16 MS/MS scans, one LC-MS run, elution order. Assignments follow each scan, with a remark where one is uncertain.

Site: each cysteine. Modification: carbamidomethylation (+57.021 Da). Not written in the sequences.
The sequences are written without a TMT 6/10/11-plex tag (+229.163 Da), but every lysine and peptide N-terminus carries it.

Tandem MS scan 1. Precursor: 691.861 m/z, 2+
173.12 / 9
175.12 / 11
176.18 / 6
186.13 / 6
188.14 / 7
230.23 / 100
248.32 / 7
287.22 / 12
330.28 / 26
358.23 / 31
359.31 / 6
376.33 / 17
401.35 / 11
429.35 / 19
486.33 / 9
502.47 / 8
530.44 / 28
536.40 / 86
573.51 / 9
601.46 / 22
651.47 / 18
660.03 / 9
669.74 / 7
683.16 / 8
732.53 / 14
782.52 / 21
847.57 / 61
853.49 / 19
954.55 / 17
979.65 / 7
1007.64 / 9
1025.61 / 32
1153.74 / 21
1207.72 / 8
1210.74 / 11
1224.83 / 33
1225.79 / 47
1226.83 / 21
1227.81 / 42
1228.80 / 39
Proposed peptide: GAATAMDCK 99%
Annotation:
376.33: y1
536.40: y2
651.47: y3
782.52: y4
853.49: y5
954.55: y6
1025.61: y7
287.22: b1
358.23: b2
429.35: b3
530.44: b4
601.46: b5
732.53: b6
847.57: b7
1007.64: b8
330.28: a2
401.35: a3
979.65: a8
683.16: parent-H2O(2+)

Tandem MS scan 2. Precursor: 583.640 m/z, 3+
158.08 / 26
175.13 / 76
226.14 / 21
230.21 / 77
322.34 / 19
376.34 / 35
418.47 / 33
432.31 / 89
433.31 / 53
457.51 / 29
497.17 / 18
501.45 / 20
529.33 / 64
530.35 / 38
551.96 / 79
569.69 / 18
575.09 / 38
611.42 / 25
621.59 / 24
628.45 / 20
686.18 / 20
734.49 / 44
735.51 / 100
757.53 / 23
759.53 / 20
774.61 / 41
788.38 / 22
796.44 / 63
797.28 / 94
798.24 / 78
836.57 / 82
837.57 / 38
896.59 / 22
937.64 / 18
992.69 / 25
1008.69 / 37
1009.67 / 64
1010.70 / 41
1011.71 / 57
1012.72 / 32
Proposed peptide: GNQVERPQMTFGR 99%
Annotation:
175.13: y1
836.57: y7
529.33: b3
628.45: b4
757.53: b5
457.51: b6(2+)
569.69: b8(2+)
686.18: b10(2+)
759.53: b11(2+)
788.38: b12(2+)
158.08: y1-NH3
896.59: b6-NH3
501.45: a3
497.17: y8(2+) or b7-H2O(2+)
992.69: y8 or b7-H2O
837.57: y7+i

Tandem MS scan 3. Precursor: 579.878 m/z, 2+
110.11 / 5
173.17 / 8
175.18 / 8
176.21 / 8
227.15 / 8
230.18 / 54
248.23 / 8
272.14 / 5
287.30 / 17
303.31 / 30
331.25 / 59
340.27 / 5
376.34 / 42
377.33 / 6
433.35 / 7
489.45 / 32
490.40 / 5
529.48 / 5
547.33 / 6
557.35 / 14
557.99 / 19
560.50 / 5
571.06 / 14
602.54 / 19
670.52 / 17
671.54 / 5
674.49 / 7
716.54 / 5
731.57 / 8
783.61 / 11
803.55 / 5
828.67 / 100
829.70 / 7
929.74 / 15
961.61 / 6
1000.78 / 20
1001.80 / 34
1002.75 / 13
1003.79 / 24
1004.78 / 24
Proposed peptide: unidentified

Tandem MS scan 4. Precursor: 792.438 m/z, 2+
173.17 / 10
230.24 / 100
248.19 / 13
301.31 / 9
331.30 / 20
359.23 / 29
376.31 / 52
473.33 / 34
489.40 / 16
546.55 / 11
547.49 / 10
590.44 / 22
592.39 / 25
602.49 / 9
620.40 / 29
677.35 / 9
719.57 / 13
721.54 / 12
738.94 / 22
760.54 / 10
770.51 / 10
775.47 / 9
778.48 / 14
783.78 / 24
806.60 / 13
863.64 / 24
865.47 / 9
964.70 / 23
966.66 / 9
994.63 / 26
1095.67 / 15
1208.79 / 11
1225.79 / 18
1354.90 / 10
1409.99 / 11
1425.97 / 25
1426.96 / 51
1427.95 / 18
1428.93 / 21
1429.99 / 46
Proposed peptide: ENFTGSETLK 99%
Annotation:
376.31: y1
489.40: y2
590.44: y3
719.57: y4
806.60: y5
863.64: y6
964.70: y7
1225.79: y9
359.23: b1
473.33: b2
620.40: b3
721.54: b4
778.48: b5
865.47: b6
994.63: b7
1095.67: b8
602.49: b3-H2O
760.54: b5-H2O
331.30: a1
592.39: a3
1208.79: b9 or y9-NH3
783.78: parent-H2O(2+)

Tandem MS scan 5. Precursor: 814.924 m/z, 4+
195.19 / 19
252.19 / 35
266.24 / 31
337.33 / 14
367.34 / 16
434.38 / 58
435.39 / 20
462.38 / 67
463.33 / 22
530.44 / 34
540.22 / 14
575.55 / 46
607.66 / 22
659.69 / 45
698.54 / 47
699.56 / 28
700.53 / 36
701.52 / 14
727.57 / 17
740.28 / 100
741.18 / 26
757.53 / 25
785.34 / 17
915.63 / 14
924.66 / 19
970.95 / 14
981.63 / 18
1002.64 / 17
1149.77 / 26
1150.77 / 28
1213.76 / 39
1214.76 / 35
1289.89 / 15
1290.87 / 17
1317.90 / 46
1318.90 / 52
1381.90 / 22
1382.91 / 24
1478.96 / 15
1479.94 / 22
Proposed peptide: HYPAPEGPAPAPPGPLPPAPNSGTGPSGVAGGR 99%
Annotation:
700.53: y8
757.53: y9
915.63: y11
1002.64: y12
1213.76: y14
607.66: y14(2+)
1381.90: y16
1478.96: y17
740.28: y17(2+)
970.95: y22(2+)
367.34: b1
530.44: b2
698.54: b4
924.66: b6
981.63: b7
540.22: b8(2+)
1149.77: b9
575.55: b9(2+)
1317.90: b11
659.69: b11(2+)
785.34: b14(2+)
1318.90: b26-H2O(2+)
1289.89: a11
701.52: y8+i
1214.76: y14+i

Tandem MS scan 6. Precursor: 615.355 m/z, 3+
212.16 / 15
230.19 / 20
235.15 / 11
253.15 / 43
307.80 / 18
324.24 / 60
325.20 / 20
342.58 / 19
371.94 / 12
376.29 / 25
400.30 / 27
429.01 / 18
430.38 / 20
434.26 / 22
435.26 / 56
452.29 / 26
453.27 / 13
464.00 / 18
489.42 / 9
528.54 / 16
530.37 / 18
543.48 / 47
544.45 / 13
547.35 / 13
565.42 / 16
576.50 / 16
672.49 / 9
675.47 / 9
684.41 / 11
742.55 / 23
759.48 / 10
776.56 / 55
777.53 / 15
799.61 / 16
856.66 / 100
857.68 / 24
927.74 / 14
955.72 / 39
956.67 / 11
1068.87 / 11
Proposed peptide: no peptide assigned

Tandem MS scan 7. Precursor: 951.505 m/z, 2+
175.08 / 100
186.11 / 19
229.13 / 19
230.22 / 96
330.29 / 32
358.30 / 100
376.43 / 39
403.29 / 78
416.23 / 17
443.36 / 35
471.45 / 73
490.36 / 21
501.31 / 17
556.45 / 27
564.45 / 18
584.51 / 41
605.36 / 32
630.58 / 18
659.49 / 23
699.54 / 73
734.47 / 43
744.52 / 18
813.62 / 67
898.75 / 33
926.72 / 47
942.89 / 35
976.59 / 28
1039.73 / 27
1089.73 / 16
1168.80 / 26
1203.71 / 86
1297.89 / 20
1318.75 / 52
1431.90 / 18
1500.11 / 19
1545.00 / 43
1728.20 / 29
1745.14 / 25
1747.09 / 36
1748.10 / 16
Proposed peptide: QLIDNILEESDIDR 99%
Annotation:
175.08: y1
403.29: y3
605.36: y5
734.47: y6
976.59: y8
1089.73: y9
1203.71: y10
1318.75: y11
1431.90: y12
1545.00: y13
358.30: b1
471.45: b2
584.51: b3
699.54: b4
813.62: b5
926.72: b6
1039.73: b7
1168.80: b8
1297.89: b9
1728.20: b13
501.31: y4-NH3
330.29: a1
443.36: a2
556.45: a3
942.89: parent-H2O(2+)

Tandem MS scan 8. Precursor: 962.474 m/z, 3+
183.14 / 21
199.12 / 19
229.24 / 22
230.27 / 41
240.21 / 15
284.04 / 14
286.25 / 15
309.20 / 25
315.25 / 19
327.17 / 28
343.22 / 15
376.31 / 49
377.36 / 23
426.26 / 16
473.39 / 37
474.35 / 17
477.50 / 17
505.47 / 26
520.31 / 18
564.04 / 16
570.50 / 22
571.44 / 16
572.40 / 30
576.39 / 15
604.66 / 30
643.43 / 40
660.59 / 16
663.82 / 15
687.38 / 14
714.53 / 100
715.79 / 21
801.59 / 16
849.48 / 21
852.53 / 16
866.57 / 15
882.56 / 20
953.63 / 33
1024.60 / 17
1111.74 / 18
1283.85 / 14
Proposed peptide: not identified

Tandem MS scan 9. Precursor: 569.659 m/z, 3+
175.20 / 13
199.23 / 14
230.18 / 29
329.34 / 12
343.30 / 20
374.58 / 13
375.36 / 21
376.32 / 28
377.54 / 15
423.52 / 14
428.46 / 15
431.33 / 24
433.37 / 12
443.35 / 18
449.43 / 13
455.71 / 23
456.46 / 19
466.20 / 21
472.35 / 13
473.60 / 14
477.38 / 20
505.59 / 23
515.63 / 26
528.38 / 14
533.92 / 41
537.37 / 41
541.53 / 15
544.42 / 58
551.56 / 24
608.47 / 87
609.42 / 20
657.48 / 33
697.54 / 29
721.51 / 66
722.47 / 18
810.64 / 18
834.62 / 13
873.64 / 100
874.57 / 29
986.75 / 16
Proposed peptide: NSLLTDIIAAYQR 98%
Annotation:
175.20: y1
537.37: y4
608.47: y5
721.51: y6
834.62: y7
431.33: b2
544.42: b3
657.48: b4
873.64: b6
986.75: b7
428.46: b6-H2O(2+)
541.53: b8-H2O(2+)
609.42: y5+i
722.47: y6+i
874.57: b6+i

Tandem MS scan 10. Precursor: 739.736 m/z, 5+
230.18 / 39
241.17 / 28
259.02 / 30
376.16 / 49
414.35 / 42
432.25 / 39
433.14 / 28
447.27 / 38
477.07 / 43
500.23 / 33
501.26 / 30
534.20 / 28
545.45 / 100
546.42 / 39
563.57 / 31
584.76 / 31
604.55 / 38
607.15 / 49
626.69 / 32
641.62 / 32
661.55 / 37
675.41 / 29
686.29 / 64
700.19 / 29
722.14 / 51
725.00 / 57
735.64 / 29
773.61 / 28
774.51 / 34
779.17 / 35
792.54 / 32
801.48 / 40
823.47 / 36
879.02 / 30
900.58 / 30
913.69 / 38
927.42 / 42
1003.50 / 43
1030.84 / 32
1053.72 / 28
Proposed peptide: unassigned

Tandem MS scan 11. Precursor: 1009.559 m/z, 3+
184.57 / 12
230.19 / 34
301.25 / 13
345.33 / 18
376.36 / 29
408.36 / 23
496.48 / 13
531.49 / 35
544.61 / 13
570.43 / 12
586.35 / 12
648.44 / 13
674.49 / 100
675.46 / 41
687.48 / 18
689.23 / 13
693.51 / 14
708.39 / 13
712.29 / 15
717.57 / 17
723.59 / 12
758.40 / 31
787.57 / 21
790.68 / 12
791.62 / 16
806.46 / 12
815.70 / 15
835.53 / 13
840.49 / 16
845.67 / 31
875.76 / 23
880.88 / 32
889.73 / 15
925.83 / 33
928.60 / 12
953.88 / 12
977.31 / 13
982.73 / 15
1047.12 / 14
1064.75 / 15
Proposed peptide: unassigned

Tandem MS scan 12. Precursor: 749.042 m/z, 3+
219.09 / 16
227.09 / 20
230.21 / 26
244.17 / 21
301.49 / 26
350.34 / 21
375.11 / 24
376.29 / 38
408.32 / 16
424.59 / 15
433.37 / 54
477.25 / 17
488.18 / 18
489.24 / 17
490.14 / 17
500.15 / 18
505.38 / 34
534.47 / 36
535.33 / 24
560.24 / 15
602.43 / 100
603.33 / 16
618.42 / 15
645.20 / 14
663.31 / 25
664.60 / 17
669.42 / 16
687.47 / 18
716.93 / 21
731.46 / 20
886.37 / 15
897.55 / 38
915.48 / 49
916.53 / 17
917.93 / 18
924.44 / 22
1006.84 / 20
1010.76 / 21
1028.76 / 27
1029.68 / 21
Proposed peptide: GSLDPESIFEM[+15.9949]METGK 55%; else GSLDPESIFEMM[+15.9949]ETGK 40%
Annotation (top candidate):
376.29: y1
433.37: y2
534.47: y3
663.31: y4
602.43: b4
915.48: b7
1028.76: b8
924.44: y6-NH3
897.55: b7-H2O
603.33: b4+i
916.53: b7+i
1029.68: b8+i

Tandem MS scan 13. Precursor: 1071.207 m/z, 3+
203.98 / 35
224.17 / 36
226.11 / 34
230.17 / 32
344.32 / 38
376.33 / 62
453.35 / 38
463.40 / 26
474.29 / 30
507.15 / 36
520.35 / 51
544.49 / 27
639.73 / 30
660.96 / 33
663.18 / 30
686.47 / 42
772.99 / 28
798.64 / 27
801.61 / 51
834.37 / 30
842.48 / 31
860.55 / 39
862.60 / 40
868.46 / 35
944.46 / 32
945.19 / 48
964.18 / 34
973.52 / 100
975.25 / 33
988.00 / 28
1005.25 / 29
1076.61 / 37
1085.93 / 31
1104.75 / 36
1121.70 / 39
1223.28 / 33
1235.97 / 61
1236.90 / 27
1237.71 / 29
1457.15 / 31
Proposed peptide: NLNDSSLFVSAEEFGHLLDENMGSK 90%
Annotation:
376.33: y1
463.40: y2
520.35: y3
344.32: b1
686.47: b4
860.55: b6
973.52: b7
988.00: y16-H2O(2+)
842.48: b6-H2O

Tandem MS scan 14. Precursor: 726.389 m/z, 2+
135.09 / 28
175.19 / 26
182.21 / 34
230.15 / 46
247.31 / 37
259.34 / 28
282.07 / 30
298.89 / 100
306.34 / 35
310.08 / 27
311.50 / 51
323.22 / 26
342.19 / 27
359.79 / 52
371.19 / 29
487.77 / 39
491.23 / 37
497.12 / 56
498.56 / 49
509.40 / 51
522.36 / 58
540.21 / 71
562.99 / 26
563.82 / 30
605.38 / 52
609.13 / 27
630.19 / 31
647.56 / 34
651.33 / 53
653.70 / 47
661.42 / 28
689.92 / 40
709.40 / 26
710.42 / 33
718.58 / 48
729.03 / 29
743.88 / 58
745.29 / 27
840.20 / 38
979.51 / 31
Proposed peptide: no peptide assigned

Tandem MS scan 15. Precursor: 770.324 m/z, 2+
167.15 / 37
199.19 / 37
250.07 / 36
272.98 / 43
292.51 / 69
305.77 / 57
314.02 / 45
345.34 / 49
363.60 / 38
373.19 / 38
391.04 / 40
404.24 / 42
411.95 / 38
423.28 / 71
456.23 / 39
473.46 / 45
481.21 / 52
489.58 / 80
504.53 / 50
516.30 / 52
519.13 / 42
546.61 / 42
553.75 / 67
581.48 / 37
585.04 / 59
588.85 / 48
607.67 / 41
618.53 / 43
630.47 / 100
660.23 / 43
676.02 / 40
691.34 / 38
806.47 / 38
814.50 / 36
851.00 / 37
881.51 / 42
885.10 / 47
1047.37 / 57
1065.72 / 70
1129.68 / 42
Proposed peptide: no reliable match

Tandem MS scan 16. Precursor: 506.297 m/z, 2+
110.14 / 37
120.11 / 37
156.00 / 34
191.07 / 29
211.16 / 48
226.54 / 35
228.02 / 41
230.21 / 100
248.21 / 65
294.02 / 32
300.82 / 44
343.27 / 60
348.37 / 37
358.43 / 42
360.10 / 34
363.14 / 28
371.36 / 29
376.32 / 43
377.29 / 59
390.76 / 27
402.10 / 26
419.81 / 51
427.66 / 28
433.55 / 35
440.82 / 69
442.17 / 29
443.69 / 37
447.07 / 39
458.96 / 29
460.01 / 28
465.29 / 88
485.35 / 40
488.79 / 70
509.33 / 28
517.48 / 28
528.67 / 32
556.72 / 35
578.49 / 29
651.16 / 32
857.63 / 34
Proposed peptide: no confident match

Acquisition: The biological source of the sample is Homo sapiens. For digestion, trypsin was used. The measurements used Orbitrap Fusion as the mass spectrometer and HCD for fragmentation. MS2 resolution: low (0.5 m/z tolerance).